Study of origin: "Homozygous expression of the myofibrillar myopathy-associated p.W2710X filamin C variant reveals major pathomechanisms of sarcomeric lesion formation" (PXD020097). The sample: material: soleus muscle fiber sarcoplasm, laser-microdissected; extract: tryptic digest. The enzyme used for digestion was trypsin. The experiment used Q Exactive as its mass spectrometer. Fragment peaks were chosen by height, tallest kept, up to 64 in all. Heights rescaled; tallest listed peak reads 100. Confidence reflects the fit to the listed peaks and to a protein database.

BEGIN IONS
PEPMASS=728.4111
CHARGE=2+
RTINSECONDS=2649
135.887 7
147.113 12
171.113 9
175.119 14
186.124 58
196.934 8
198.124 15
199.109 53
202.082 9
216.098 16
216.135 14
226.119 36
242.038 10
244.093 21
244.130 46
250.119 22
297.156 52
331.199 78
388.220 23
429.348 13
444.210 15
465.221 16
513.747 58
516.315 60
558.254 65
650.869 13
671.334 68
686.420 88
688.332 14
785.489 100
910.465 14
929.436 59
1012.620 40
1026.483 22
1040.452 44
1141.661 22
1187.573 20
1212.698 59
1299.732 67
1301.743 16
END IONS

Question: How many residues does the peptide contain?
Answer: 14 residues.

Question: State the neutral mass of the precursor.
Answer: The m/z less the proton mass (1.00728), all multiplied by 2, is 1454.808 Da.

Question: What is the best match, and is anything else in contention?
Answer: [Carbamidomethyl]-VSAENIVGIGKPSK (90%)

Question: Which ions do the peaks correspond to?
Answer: y1 = 147.113, internal GI = 171.113, internal GK = 186.124, internal EN-CO = 216.098, a2 = 216.135, b2-H2O = 226.119, internal EN = 244.093, b2 = 244.130, b3-H2O = 297.156, y3 = 331.199, b4 = 444.210, y5 = 516.315, b5 = 558.254, b6 = 671.334, y7 = 686.420, y8 = 785.489, y10 = 1012.620, y11 = 1141.661, y12 = 1212.698, y13 = 1299.732

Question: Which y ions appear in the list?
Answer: y1, y3, y5, y7, y8, y10, y11, y12 and y13.

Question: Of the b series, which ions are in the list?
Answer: b2, b4, b5 and b6.